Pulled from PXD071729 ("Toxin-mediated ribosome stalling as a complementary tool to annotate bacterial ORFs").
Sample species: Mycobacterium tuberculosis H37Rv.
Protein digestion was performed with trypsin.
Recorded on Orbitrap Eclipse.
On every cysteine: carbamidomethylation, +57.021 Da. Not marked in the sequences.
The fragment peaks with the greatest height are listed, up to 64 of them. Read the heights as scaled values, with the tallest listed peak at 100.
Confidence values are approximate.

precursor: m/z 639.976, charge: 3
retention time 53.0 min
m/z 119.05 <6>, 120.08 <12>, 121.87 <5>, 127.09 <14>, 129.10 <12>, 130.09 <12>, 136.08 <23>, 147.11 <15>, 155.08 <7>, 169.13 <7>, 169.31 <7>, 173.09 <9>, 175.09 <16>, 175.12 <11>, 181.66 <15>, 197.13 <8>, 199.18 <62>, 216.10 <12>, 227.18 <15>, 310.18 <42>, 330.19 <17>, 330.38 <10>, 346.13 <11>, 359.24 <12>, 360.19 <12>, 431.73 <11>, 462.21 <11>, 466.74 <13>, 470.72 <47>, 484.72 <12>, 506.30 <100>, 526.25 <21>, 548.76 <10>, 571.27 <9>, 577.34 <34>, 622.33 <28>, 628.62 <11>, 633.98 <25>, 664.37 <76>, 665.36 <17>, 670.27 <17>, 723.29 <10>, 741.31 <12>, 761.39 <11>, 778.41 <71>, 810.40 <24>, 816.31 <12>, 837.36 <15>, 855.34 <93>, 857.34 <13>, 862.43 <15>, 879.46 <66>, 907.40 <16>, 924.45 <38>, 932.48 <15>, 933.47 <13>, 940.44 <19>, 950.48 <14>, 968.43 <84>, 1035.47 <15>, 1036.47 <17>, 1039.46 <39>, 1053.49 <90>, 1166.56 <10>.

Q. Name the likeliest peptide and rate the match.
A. AMNDHTAGGLATNSAPVYK (prob. 0.99)

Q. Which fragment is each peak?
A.
129.10,y1-18
130.09,y1-17
136.08,Imm-Y
147.11,y1
155.08,internal-TA-18
169.13,internal-PV-28
173.09,internal-TA
175.09,a2
197.13,internal-PV
216.10,internal-TN
310.18,y2
360.19,internal-PVY
466.74,y9-18^2
484.72,b10^2
506.30,y4
577.34,y5
633.98,precursor-18^3
664.37,y6
723.29,b7-18
761.39,y7-17
778.41,y7
855.34,b9
862.43,y8-17
879.46,y8
932.48,y9-18
933.47,y9-17
940.44,a10
968.43,b10
1039.46,b11

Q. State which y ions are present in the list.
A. y1, y2, y4, y5, y6, y7 and y8.